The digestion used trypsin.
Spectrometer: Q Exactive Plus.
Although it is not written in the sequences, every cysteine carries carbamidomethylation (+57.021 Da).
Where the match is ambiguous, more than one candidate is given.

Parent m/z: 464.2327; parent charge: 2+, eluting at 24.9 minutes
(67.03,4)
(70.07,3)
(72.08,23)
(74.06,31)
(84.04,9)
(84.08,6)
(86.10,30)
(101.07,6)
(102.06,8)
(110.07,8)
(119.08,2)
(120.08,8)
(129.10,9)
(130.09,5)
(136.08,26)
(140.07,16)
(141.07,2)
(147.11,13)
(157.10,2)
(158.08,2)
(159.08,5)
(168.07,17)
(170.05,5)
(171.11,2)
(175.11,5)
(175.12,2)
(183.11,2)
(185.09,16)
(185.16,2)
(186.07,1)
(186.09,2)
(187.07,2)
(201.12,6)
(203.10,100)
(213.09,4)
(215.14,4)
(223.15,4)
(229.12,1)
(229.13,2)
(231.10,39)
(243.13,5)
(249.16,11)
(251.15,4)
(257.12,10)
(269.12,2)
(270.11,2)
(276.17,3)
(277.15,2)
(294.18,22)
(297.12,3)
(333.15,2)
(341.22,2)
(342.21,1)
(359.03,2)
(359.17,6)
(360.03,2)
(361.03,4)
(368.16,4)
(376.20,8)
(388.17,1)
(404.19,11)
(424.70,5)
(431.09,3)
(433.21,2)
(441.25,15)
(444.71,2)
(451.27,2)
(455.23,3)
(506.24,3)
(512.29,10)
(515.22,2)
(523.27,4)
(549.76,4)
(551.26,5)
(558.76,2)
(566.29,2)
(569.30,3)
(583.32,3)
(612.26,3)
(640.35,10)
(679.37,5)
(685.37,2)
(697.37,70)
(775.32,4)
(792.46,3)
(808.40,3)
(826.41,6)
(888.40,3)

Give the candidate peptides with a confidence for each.
TEGAGAFFK (prob. 99%)

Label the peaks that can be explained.
a1 = 74.06, imm(E-H2O) = 84.04, imm(K-NH3) = 84.08, imm(E) = 102.06, imm(F) = 120.08, y1-H2O = 129.10, y1-NH3 = 130.09, y1 = 147.11, internal EG-CO = 159.08, internal GAG = 186.09, internal EG = 187.07, a2 = 203.10, b2-H2O = 213.09, b2 = 231.10, internal GAGA = 257.12, b3-H2O = 270.11, y2-H2O = 276.17, y2-NH3 = 277.15, y2 = 294.18, y3 = 441.25, precursor-H2O^2+ = 455.23, y4 = 512.29, y5 = 569.30, y6 = 640.35, y7 = 697.37, y8-H2O = 808.40, y8 = 826.41